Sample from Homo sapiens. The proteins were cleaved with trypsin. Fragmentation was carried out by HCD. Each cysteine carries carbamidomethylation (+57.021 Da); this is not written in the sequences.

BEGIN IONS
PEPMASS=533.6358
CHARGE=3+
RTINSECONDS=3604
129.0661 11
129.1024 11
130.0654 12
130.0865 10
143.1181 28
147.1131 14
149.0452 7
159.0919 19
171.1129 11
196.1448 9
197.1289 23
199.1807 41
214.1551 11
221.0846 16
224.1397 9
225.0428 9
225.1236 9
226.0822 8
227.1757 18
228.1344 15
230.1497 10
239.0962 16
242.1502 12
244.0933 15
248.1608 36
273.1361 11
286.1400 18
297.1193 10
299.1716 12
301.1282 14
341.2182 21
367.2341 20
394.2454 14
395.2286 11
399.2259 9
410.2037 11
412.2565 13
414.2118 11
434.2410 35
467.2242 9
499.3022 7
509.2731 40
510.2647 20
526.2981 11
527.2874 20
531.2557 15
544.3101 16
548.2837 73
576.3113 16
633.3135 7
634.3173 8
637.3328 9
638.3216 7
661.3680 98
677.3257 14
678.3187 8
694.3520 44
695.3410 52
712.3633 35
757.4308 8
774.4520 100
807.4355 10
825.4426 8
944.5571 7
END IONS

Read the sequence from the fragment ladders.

At charge 3+, a precursor m/z of 533.6358 gives a neutral mass of 1597.886 Da.

The y ions, taken from the C-terminus, build up from water plus a proton (19.018):
y1 147.1131: +128.0953 = K
y2 248.1608: +101.0477 = T
y3 434.2410: +186.0802 = W
y4 548.2837: +114.0427 = N
y5 661.3680: +113.0843 = L/I
y6 774.4520: +113.0840 = L/I
y8 944.5571: +170.1051 = a mass that would fit A + V, or G + L/I
Delta (MH+ - last y): 654.34 = an open gap

b series, read from the N-terminus, beginning at a proton (1.007):
b2 242.1502: +241.1429 = a mass that would fit L/I + Q
b3 299.1716: +57.0214 = G
b4 412.2565: +113.0849 = L/I
b5 527.2874: +115.0309 = D
b7 712.3633: +185.0759 = a mass that would fit A + N, or G + Q
b8 825.4426: +113.0793 = L/I

b 527.2874 plus y 944.5571 differs from the neutral mass plus two protons by 128.06 = Q
b 712.3633 plus y 944.5571 differs from the neutral mass plus two protons by 57.02 = G

Reading, N- to C-terminus: {241.1429}GLDQGLLLNWTK (unresolved stretches are given as masses). Each L may be isoleucine.

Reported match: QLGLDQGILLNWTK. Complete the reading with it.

241.1429 = QL (calculated 241.143)
Calculated mass 1597.883 Da; observed 1597.886 Da.

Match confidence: 99%
Peak assignments:
129.10 → y1-H2O+
130.09 → y1-NH3+
143.12 → int LG-CO
147.11 → y1+
159.09 → imm(W)
171.11 → int LG
199.18 → int IL-CO
214.16 → a2+
224.14 → b2-H2O+
225.12 → b2-NH3+
227.18 → int IL
228.13 → int LN
230.15 → y2-H2O+
242.15 → b2+
244.09 → int DQ
248.16 → y2+
273.14 → int NW-CO
286.14 → int GLD
299.17 → b3+
301.13 → int NW
341.22 → int LLN
394.25 → b4-H2O+
395.23 → b4-NH3+
399.23 → int LGLD
412.26 → b4+
414.21 → int LNW
434.24 → y3+
509.27 → b5-H2O+
527.29 → b5+
531.26 → y4-NH3+
548.28 → y4+
637.33 → b6-H2O+
638.32 → b6-NH3+
661.37 → y5+
694.35 → b7-H2O+
695.34 → b7-NH3+
712.36 → b7+
757.43 → y6-NH3+
774.45 → y6+
807.44 → b8-H2O+
825.44 → b8+
944.56 → y8+